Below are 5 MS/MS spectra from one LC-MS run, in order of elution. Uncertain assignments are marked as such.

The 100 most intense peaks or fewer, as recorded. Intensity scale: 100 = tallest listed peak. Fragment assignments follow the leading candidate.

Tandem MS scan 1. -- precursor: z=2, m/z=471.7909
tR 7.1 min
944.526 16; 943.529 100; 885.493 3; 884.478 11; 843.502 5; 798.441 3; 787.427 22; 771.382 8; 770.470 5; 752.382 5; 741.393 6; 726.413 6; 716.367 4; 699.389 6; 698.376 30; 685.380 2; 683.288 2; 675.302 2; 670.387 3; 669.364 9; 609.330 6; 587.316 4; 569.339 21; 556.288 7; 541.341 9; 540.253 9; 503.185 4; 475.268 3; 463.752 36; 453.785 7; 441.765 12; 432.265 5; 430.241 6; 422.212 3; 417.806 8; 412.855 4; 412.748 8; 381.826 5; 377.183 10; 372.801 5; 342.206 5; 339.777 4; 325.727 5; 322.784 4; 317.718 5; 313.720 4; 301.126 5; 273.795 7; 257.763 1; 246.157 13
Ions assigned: none made
Assignment: unidentified

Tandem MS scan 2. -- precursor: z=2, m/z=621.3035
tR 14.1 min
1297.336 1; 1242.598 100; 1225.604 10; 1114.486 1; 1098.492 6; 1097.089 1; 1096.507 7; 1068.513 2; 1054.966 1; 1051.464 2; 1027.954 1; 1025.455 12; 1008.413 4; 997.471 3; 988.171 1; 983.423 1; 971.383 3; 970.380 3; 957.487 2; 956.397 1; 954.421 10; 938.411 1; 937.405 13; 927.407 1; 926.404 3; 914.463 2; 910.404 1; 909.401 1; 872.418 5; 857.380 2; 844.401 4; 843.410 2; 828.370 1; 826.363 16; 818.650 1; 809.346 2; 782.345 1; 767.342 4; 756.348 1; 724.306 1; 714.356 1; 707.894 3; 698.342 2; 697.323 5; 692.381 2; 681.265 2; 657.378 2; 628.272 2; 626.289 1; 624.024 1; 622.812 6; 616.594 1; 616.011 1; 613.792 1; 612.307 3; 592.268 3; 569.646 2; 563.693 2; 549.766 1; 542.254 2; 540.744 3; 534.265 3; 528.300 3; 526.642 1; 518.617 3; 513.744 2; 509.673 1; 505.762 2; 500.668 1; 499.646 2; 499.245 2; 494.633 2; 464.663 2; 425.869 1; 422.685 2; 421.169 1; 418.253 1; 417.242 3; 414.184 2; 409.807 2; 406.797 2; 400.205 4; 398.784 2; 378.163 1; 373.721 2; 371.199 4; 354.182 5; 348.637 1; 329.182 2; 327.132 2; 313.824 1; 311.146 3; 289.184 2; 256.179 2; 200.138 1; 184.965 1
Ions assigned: none made
Assignment: no reliable match

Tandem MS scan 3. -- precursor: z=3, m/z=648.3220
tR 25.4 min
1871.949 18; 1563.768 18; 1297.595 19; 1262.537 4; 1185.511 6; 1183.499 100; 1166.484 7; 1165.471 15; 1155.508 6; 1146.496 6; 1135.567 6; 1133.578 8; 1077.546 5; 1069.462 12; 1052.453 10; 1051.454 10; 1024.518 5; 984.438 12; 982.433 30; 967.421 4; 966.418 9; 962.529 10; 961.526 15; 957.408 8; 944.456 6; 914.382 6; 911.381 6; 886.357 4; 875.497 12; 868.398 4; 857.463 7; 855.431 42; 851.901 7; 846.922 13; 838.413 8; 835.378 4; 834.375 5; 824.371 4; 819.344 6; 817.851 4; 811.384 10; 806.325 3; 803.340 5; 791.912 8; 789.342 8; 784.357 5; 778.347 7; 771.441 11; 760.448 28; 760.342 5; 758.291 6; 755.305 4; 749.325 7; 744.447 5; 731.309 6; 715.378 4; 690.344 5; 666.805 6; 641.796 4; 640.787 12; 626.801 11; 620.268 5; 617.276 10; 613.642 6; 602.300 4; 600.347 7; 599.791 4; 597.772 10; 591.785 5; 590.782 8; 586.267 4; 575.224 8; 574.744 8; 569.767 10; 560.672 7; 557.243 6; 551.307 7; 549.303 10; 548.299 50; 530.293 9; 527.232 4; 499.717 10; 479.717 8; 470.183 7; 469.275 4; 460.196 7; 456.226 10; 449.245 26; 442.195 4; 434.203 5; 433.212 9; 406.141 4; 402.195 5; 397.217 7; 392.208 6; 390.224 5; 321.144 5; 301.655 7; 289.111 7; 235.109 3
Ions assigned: none made
Assignment: unidentified

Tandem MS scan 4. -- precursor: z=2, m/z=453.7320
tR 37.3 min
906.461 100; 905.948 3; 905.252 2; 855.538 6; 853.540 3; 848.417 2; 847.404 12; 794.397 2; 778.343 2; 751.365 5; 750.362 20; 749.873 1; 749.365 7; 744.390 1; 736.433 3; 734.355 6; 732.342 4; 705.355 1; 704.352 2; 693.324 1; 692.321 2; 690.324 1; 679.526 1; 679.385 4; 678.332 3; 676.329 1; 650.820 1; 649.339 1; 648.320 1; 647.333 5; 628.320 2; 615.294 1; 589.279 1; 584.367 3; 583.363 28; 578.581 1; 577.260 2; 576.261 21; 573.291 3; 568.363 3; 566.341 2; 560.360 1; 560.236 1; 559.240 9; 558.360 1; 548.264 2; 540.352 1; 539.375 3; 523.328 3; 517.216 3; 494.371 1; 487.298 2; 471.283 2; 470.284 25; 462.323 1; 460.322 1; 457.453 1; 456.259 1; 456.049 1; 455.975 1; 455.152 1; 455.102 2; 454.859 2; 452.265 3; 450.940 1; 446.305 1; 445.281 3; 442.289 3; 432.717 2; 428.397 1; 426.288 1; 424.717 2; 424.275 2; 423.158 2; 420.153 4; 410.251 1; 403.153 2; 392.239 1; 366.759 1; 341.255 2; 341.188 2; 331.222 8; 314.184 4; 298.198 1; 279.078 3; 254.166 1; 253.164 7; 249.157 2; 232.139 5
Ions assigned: none made
Assignment: no reliable match

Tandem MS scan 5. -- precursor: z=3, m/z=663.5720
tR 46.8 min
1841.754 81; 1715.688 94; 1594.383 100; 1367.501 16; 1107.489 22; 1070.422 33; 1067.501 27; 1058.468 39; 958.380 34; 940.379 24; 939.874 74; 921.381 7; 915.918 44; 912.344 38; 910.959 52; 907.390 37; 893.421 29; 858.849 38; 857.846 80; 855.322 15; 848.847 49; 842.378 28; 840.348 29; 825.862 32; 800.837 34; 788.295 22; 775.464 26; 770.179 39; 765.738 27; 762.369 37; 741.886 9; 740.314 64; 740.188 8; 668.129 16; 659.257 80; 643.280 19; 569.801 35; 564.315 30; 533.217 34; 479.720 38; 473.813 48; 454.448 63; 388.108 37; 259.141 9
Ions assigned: none made
Assignment: no peptide assigned

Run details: Proteolytic enzyme: trypsin. For these measurements the instrument was timsTOF Pro.